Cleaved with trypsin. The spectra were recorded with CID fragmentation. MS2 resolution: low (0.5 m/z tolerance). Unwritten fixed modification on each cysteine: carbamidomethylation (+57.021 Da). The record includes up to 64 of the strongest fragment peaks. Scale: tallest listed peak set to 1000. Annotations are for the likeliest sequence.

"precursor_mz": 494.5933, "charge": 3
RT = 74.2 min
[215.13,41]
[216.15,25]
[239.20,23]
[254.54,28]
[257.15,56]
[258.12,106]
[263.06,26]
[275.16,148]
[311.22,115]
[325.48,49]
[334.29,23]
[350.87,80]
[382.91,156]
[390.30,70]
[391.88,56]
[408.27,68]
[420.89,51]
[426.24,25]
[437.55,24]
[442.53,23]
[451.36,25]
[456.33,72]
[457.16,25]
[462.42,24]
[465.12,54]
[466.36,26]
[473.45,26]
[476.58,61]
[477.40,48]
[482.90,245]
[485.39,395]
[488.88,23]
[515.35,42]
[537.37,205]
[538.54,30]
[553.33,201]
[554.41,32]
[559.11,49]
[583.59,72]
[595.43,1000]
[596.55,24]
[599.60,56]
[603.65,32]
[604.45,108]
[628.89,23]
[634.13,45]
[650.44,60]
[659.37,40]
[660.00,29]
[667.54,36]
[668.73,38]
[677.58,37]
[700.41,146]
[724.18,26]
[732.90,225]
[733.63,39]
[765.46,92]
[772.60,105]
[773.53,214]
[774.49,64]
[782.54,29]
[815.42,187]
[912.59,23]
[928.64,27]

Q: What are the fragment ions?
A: [(275.16, "y2 +QK"), (390.30, "y3 +D"), (553.33, "y4 +Y"), (700.41, "y5 +F"), (815.42, "y6 +D"), (408.27, "y6(2+)"), (677.58, "y11(2+)"), (667.54, "b6"), (334.29, "b6(2+)"), (782.54, "b7 +D"), (391.88, "b7(2+)"), (604.45, "b10(2+) +FYD"), (258.12, "y2-NH3"), (537.37, "b5-NH3"), (765.46, "b7-NH3"), (382.91, "b7-H2O(2+)"), (595.43, "b10-H2O(2+)"), (538.54, "b5-NH3 M+1")]

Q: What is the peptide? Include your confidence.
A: QSKPILDFYDQK - secure